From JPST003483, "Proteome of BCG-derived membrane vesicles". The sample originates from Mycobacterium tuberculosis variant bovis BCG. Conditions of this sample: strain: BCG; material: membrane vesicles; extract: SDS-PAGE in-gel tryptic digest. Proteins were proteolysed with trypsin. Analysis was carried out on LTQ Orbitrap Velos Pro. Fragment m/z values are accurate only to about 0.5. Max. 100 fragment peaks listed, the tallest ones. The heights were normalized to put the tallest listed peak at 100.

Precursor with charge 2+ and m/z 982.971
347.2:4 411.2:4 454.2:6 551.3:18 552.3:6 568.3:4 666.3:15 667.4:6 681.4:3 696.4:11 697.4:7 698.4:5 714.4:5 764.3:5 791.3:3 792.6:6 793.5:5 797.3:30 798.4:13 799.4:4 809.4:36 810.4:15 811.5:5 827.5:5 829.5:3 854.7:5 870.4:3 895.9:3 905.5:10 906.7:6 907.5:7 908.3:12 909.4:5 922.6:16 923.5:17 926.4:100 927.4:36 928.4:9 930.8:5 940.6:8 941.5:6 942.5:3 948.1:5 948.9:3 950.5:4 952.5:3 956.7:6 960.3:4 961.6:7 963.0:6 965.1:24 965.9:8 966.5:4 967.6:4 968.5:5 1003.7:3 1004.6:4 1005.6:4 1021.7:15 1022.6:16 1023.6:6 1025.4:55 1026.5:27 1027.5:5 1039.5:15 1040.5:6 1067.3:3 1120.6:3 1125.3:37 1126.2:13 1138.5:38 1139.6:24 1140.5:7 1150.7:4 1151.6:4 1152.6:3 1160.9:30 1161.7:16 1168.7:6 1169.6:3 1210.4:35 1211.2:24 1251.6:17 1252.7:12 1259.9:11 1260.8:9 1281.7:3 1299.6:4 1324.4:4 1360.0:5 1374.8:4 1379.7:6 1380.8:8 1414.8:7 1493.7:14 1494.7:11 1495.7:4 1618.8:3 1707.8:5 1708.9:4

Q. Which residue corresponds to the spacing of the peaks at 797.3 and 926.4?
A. Observed 129.1, residue mass 129.0, matched to glutamate (E).

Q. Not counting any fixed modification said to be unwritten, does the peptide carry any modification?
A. The answer is no.

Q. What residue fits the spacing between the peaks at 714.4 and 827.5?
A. Here the gap is 113.1, a match for leucine or isoleucine (L/I) with its residue mass of 113.1.

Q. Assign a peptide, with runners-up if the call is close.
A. {"EQTLNQLLVEMDGFGDR": "near certain"}

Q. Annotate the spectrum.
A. 347.2 [y3] | 454.2 [b4-H2O] | 551.3 [y5] | 552.3 [y5 isotope] | 568.3 [b5-H2O] | 666.3 [y6] | 667.4 [y6 isotope] | 696.4 [b6-H2O] | 714.4 [b6] | 797.3 [y7] | 798.4 [y7 isotope] | 809.4 [b7-H2O] | 827.5 [b7] | 908.3 [y8-H2O] | 922.6 [b8-H2O] | 923.5 [b8-NH3] | 926.4 [y8] | 927.4 [y8 isotope] | 940.6 [b8] | 941.5 [b8 isotope] | 1021.7 [b9-H2O] | 1022.6 [b9-NH3] | 1023.6 [b9-NH3 isotope] | 1025.4 [y9] | 1026.5 [y9 isotope] | 1039.5 [b9] | 1040.5 [b9 isotope] | 1120.6 [y10-H2O] | 1138.5 [y10] | 1139.6 [y10 isotope] | 1150.7 [b10-H2O] | 1168.7 [b10] | 1169.6 [b10 isotope] | 1251.6 [y11] | 1252.7 [y11 isotope] | 1281.7 [b11-H2O] | 1299.6 [b11] | 1379.7 [y12] | 1414.8 [b12] | 1493.7 [y13] | 1494.7 [y13 isotope] | 1618.8 [b14] | 1707.8 [y15] | 1708.9 [y15 isotope]

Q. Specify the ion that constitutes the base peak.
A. The peak at m/z 926.4 belongs to y8, i.e. the last 8 residues (EMDGFGDR), charge 1+.

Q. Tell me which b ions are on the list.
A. b6, b7, b8, b9, b10, b11, b12 and b14.